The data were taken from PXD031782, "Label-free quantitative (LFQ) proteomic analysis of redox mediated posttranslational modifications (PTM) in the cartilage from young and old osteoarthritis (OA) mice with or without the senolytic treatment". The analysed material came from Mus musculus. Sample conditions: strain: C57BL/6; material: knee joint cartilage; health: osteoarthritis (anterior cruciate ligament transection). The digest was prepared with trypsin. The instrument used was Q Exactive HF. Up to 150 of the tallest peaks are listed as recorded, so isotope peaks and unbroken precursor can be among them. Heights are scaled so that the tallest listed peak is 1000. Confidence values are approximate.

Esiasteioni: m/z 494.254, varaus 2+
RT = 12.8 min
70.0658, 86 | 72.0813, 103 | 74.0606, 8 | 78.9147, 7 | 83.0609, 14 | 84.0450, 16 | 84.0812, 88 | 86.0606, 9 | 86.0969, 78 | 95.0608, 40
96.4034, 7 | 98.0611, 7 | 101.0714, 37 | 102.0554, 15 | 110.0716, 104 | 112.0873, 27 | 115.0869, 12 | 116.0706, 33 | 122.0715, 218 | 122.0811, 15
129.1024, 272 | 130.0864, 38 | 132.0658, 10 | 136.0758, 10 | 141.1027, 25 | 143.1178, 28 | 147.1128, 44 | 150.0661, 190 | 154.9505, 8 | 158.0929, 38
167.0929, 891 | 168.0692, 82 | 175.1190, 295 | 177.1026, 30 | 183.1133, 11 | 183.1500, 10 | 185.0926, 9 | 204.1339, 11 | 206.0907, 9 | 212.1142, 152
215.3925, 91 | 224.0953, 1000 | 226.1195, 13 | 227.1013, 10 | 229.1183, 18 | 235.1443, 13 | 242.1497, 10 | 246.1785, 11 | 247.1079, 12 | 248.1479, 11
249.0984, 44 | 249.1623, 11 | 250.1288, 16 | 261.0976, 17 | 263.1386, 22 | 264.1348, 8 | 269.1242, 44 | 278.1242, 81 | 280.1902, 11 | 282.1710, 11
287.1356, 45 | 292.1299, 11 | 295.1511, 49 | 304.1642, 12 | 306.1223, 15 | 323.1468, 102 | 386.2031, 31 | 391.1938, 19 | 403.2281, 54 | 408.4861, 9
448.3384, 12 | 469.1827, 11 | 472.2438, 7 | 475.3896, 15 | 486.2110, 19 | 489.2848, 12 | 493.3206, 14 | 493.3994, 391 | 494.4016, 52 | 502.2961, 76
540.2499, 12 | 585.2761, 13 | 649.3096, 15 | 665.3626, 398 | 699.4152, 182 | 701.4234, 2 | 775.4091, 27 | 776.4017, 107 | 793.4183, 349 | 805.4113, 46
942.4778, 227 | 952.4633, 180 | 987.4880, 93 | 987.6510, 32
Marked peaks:
y1 +R: 175.1190
y2 +E: 304.1642
y3 +V: 403.2281
y4 +V: 502.2961
y5 +Y: 665.3626
y6 +Q: 793.4183
b2 +(+57.02)-HQ: 323.1468
b3 +Y: 486.2110
b4 +V: 585.2761
y1-NH3: 158.0929
y2-NH3: 287.1356
y3-NH3: 386.2031
y6-H2O: 775.4091
y6-NH3: 776.4017
b2-NH3: 306.1223
b3-NH3: 469.1827
a1: 167.0929
a2: 295.1511
internal VE: 229.1183
internal YV-CO: 235.1443
internal YV: 263.1386
internal QY-CO: 264.1348
internal QY: 292.1299
V immonium: 72.0813
E-H2O immonium: 84.0450
Q immonium: 101.0714
E immonium: 102.0554
H immonium: 110.0716
R-NH3 immonium: 112.0873
Y immonium: 136.0758
Interpretation: (+57.02)-HQYVVER (75%) or H(+57.02)QYVVER (15%)
Too few site-determining ions to place the modification firmly.
Protein: Titin (Ttn, A2ASS6) | Position in protein: 3200-3206 | Neutral mass: 986.493 Da